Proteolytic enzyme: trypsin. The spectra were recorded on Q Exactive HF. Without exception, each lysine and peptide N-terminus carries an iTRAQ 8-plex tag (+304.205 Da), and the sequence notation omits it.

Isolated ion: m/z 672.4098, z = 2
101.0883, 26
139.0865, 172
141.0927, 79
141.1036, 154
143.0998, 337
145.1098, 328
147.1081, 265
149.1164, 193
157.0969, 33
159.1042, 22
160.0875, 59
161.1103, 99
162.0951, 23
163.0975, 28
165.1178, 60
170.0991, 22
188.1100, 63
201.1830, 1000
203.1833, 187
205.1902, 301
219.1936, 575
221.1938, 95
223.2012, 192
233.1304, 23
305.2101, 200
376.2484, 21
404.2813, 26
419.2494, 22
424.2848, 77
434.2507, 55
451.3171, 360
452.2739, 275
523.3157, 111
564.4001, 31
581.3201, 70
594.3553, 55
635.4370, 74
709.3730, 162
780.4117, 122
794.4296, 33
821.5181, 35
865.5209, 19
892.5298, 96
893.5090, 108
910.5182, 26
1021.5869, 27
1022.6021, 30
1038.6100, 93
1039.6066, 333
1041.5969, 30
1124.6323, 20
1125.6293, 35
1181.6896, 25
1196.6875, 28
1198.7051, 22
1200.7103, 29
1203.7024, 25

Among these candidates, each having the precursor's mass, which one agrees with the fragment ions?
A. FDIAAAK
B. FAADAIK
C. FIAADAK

Answer: B, FAADAIK. Totals of matched b and y ions: 4 for A, 11 for B and 4 for C.

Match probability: 0.99
Interpreted peaks:
305.2101 → intact tag
424.2848 → a1
451.3171 → y1
452.2739 → b1
523.3157 → b2
564.4001 → y2
594.3553 → b3
635.4370 → y3
709.3730 → b4
780.4117 → b5
821.5181 → y5
892.5298 → y6
893.5090 → b6